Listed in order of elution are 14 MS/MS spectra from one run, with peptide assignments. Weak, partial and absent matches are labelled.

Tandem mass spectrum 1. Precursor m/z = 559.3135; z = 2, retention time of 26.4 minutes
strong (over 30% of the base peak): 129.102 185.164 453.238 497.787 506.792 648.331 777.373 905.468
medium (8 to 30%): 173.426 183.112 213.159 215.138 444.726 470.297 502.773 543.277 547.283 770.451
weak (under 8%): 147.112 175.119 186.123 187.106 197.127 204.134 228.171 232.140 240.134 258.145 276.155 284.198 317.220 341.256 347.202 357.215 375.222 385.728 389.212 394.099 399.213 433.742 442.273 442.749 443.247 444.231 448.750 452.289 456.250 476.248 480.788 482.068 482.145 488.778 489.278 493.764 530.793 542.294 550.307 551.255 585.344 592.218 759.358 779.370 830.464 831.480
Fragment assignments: y8(2+) at 453.238, y7 at 777.373, y8 at 905.468, y6 at 648.331, a2 at 185.164, y9(2+) at 502.773, b2 at 213.159, y5 at 547.283, y8-NH3(2+) at 444.726, b4 at 470.297, y8-H2O(2+) at 444.231, prec-H2O(2+) at 550.307, y3 at 347.202, int(VK) at 228.171, y4 at 476.248, y7-H2O at 759.358, int(KE) at 258.145, b3 at 341.256, y1 at 175.119, int(VKE) at 357.215, int(KE-H2O) at 240.134, y9-H2O(2+) at 493.764, b4-H2O at 452.289
Top candidate: IVKETAEATR (0.99)
Mods: none
Elemental formula: C47H84N14O17
Intensity explained: 51%

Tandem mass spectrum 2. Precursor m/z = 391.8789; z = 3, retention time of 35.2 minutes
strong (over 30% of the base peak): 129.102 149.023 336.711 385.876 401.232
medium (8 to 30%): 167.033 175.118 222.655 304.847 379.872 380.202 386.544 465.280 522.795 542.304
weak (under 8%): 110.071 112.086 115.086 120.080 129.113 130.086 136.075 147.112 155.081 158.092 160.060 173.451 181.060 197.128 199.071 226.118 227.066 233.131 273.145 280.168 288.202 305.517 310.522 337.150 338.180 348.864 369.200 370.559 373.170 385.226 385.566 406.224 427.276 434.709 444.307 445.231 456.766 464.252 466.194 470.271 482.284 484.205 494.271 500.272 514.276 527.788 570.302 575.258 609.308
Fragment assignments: prec-H2O(3+) at 385.876, y6(2+) at 401.232, y5(2+) at 336.711, y3(2+) at 222.655, y7(2+) at 465.280, y1 at 175.118, y8(2+) at 522.795, y4-NH3 at 542.304, y2 at 288.202, b4-H2O at 484.205, y4(2+) at 280.168, y7(3+) at 310.522, y7-NH3(2+) at 456.766, y8-NH3(2+) at 514.276, b2-H2O at 227.066, y8(3+) at 348.864, b7-H2O(2+) at 434.709, y3-NH3 at 427.276, b3 at 373.170, Imm-R-NH3 at 112.086, y3 at 444.307, y1-NH3 at 158.092, Imm-R at 129.113
Top candidate: EDKEIDRIR (0.99)
Mods: none
Elemental formula: C48H84N16O18
Intensity explained: 51%

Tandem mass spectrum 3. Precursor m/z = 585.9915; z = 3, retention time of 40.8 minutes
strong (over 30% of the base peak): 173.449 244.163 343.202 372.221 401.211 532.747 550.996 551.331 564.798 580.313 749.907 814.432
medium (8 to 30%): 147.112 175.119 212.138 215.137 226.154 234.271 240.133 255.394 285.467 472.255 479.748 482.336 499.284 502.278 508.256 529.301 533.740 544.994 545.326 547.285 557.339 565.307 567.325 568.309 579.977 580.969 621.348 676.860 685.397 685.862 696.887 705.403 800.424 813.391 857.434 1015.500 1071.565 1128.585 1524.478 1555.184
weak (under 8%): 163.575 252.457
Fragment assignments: y14(2+) at 749.907, y6(2+) at 343.202, prec-NH3(3+) at 580.313, y3 at 401.211, b11(2+) at 564.798, y15(2+) at 814.432, prec-H2O(3+) at 579.977, b2-H2O at 240.133, y10(2+) at 508.256, y13(2+) at 685.862, y4 at 529.301, y10 at 1015.500, y8 at 857.434, y1 at 175.119, y6 at 685.397, int(KP) at 226.154, y12(2+) at 621.348, y9(2+) at 479.748, b11 at 1128.585, y13-H2O(2+) at 676.860, b10 at 1071.565, y7 at 800.424
Top candidate: KEKEILGTGDGVKPER (0.99)
Mods: none
Elemental formula: C75H130N22O26
Intensity explained: 43%

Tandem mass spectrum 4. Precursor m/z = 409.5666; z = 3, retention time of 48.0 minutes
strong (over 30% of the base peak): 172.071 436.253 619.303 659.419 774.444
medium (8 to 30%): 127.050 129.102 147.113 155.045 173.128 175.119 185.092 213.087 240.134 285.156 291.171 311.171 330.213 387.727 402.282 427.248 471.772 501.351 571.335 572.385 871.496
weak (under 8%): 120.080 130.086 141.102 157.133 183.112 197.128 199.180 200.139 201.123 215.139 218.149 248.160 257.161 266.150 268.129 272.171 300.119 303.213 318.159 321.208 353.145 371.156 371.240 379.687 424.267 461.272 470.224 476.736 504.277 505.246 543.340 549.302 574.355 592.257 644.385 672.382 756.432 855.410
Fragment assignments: y8(2+) at 436.253, y7 at 774.444, y6 at 659.419, b2 at 172.071, y9(2+) at 471.772, int(PD) at 213.087, y1 at 175.119, y4 at 501.351, y3 at 402.282, y8-H2O(2+) at 427.248, b3 at 285.156, b2-NH3 at 155.045, y6(2+) at 330.213, int(PD-CO) at 185.092, y5 at 572.385, y8 at 871.496, y7(2+) at 387.727, int(PDS) at 300.119, int(APDS) at 371.156, a3 at 257.161, b3-NH3 at 268.129, y2 at 303.213, int(PDSAV) at 470.224, y6-H2O(2+) at 321.208, y7-H2O at 756.432
Top candidate: GNLAPDSAVVKR (0.99)
Mods: none
Elemental formula: C52H91N17O17
Intensity explained: 61%

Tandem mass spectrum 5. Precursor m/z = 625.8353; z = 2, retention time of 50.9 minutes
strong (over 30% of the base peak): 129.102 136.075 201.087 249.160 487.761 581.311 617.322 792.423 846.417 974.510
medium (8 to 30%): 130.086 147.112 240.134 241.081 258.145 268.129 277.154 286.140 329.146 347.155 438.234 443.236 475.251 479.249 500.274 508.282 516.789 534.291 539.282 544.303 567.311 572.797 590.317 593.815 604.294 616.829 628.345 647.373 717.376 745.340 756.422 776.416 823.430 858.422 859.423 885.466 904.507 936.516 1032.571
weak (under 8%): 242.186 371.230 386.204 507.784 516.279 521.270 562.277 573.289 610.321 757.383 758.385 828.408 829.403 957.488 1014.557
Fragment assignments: a2 at 249.160, y8(2+) at 487.761, y8 at 974.510, Imm-Y at 136.075, y7 at 846.417, prec-NH3(2+) at 617.322, b9(2+) at 581.311, y2-H2O at 201.087, b2 at 277.154, y6 at 717.376, b4 at 534.291, y4 at 475.251, y9(2+) at 544.303, prec-H2O(2+) at 616.829, b6 at 776.416, y5 at 604.294, b8(2+) at 516.789, y8-NH3(2+) at 479.249, b9-NH3(2+) at 572.797, int(KELE) at 500.274, y3-H2O at 329.146, b5 at 647.373, b7 at 904.507, y3 at 347.155, int(KE) at 258.145, int(KE-H2O) at 240.134, b8 at 1032.571, y8-NH3 at 957.488, int(LK) at 242.186, y7-H2O at 828.408, int(EKQ) at 386.204, b8-H2O at 1014.557, int(LKE) at 371.230, b8-H2O(2+) at 507.784, b4-H2O at 516.279
Top candidate: YLKELEKQEA (0.99)
Mods: none
Elemental formula: C56H91N13O19
Intensity explained: 62%

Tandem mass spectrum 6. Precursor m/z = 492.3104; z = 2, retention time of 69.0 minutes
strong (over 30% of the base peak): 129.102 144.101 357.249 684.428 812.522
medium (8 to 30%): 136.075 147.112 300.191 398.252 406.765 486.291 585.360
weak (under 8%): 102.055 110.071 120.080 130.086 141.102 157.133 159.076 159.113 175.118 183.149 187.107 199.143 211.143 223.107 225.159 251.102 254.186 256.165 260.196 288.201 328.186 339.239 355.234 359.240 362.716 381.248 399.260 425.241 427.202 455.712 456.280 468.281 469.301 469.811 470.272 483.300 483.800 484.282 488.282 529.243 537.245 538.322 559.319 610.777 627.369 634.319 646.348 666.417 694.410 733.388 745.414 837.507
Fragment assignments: y6 at 684.428, y1-H2O at 129.102, y3 at 357.249, y5 at 585.360, b3 at 300.191, y1 at 147.112, b4 at 399.260, y1-NH3 at 130.086, y6-H2O at 666.417, b8 at 837.507, y3-H2O at 339.239, b6 at 627.369, prec-NH3(2+) at 483.800, b4-H2O at 381.248, int(VLD) at 328.186, prec-H2O(2+) at 483.300
Top candidate: TVVVLDIPK (0.40); alternatively TVVLVDPIK (0.10); alternatively TVVLVDIPK (0.10); alternatively something unlisted (0.40)
The order of two neighbouring residues is in doubt.

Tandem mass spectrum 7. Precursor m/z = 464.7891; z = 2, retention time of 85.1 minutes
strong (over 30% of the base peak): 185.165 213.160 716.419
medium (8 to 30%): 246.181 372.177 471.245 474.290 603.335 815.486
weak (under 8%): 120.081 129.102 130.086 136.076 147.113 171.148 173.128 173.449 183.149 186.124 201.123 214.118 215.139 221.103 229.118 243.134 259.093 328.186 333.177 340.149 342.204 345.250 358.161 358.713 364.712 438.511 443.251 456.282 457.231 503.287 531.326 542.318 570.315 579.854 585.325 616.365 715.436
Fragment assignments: a2 at 185.165, y6 at 716.419, b2 at 213.160, y5 at 603.335, int(VLEE) at 471.245, y7 at 815.486, int(LEE) at 372.177, y4 at 474.290, y2 at 246.181, int(LE) at 243.134, y1 at 147.113, y1-H2O at 129.102, y3 at 345.250, y1-NH3 at 130.086, int(EEV) at 358.161, y6(2+) at 358.713, int(EEVV) at 457.231, int(LE-CO) at 215.139, int(EV-CO) at 201.123, int(EVV) at 328.186, int(EE) at 259.093, int(EV) at 229.118, y5-H2O at 585.325, y4-H2O at 456.282, int(EEV-H2O) at 340.149, int(VLE) at 342.204
Top candidate: LVLEEVVK (0.99)
Mods: none
Elemental formula: C43H77N9O13
Intensity explained: 88%

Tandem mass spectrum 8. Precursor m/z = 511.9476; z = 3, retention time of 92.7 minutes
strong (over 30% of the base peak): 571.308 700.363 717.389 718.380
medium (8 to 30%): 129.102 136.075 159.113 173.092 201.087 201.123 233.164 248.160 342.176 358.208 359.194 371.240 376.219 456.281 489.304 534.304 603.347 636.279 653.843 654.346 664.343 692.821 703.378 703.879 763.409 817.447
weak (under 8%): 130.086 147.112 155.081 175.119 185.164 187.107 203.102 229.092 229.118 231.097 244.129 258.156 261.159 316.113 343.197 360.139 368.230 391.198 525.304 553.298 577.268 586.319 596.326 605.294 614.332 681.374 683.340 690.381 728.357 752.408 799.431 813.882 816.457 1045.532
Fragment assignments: b6 at 718.380, y6 at 717.389, b5 at 571.308, b6-H2O at 700.363, y12(2+) isotope at 703.879, int(ID-CO) at 201.123, y5 at 603.347, y12(2+) at 703.378, y4 at 489.304, b7 at 817.447, y6(2+) at 359.194, y3 at 376.219, y2 at 248.160, y1-H2O at 129.102, b4 at 456.281, int(NNI) at 342.176, y3-H2O at 358.208, a6 at 690.381, b5-H2O at 553.298, int(NN) at 229.092, b3 at 343.197, y7 at 816.457, y1 at 147.112, int(ID) at 229.118, y10(2+) at 596.326, b2 at 244.129, b7-H2O at 799.431, y1-NH3 at 130.086, y5-NH3 at 586.319, b9 at 1045.532
Top candidate: KDVIDFVNNIQTK (0.99)
Mods: none
Elemental formula: C68H112N18O22
Intensity explained: 65%

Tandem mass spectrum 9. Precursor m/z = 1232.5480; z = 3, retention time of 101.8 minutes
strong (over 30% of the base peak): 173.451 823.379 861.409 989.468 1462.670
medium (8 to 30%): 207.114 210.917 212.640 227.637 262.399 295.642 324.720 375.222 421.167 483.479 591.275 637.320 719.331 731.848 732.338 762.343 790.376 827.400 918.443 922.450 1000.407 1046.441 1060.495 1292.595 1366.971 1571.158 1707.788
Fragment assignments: y13 at 1462.670, b10 at 989.468, y7 at 823.379, b8 at 861.409, b7 at 790.376, y8 at 922.450, y13(2+) at 731.848, y16 at 1707.788, b11 at 1060.495, b6 at 719.331, b9 at 918.443, b5 at 591.275, y3 at 375.222, y5 at 637.320
Top candidate: VYEQAQAAGAAGAGPDM[Oxidation]GGAAGASSAPNDDVVDADFKEV (0.90)
Mods: oxidation on M17
Elemental formula: C154H235N43O61S
Intensity explained: 51%

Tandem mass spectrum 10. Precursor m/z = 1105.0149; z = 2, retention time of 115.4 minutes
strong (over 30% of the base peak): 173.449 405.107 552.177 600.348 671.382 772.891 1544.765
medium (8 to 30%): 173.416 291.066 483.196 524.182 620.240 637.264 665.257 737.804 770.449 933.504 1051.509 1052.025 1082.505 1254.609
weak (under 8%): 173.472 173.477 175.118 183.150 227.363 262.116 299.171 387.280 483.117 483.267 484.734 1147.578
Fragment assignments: y14 at 1544.765, y6 at 671.382, y5 at 600.348, y14(2+) at 772.891, b4 at 552.177, b3 at 405.107, a4 at 524.182, b5 at 665.257, y8 at 933.504, a5 at 637.264, b2 at 291.066, y7 at 770.449, y1 at 175.118, int(NF) at 262.116
Top candidate: C[+58.0055]ENFLPGENDVYVAPSQIR (0.90)

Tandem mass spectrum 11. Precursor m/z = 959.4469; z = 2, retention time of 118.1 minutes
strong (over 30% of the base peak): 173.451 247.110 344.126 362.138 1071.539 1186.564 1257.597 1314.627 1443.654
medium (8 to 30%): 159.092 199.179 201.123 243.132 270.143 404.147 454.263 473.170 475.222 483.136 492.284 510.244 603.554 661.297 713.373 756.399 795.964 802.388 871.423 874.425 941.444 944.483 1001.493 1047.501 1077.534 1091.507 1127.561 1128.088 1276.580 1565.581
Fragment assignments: y12 at 1314.627, y10 at 1186.564, y13 at 1443.654, b3-H2O at 344.126, b3 at 362.138, y11 at 1257.597, y9 at 1071.539, y6 at 756.399, y7 at 871.423, y4 at 492.284, b2 at 201.123, b4 at 475.222, int(C[+58.0055]LE) at 404.147, int(LE) at 243.132
Top candidate: LSC[+58.0055]LEGADISDTYMTLK (0.90)

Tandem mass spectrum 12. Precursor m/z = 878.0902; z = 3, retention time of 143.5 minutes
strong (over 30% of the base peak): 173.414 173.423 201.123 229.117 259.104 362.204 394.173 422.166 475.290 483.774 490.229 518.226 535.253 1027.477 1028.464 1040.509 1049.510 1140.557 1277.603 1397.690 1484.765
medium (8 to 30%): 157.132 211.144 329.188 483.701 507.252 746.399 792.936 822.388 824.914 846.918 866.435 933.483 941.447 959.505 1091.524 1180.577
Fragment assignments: y19(2+) at 1049.510, b4 at 422.166, y8 at 1027.477, y9 at 1140.557, b5 at 535.253, y3 at 362.204, b3 at 259.104, int(SL) at 201.123, a4 at 394.173, b5-NH3 at 518.226, y19-H2O(2+) at 1040.509, y4 at 475.290, y12 at 1397.690, int(IP) at 211.144
Top candidate: SGNYIPLTGNMSGSLLC[+58.0055]EYVLSQK (0.90)

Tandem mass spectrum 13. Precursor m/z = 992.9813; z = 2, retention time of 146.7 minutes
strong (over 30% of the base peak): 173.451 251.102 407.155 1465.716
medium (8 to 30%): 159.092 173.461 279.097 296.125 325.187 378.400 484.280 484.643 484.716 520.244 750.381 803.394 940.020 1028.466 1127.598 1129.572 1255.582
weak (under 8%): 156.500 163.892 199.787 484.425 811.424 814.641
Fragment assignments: y12 at 1465.716, b3 at 407.155, a2 at 251.102, b2 at 279.097, y10 at 1255.582, y8 at 1028.466, b4 at 520.244, y6 at 750.381, int(PIN) at 325.187
Top candidate: DYQIPINIYDSLC[+58.0055]EIK (0.90)

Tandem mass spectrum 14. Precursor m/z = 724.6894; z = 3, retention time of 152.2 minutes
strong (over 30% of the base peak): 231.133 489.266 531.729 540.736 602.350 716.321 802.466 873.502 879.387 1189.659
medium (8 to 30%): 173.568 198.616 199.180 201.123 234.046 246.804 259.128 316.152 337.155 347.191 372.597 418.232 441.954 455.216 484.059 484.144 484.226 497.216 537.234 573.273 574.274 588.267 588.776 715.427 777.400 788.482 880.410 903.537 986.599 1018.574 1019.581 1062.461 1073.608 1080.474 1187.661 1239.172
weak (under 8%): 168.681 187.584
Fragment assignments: y9 at 873.502, y8 at 802.466, y5 at 489.266, y6 at 602.350, y7 at 715.427, y11 at 1073.608, y4 at 418.232, y10 at 986.599, y3 at 347.191, y12 at 1187.661, y2-NH3 at 259.128
Top candidate: [Acetyl]-M[Oxidation]EIEFNYNSLASLIAAAEK (0.99)
Mods: acetylation on the N-terminus and oxidation on M1
Elemental formula: C96H150N22O33S
Intensity explained: 36%

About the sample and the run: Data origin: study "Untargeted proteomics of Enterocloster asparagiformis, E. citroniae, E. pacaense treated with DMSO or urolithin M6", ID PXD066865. Sample details: material: cell lysate; treatment: vehicle (DMSO); time: 4 h. The peptides come from proteins digested with trypsin. Instrument used: Orbitrap Fusion.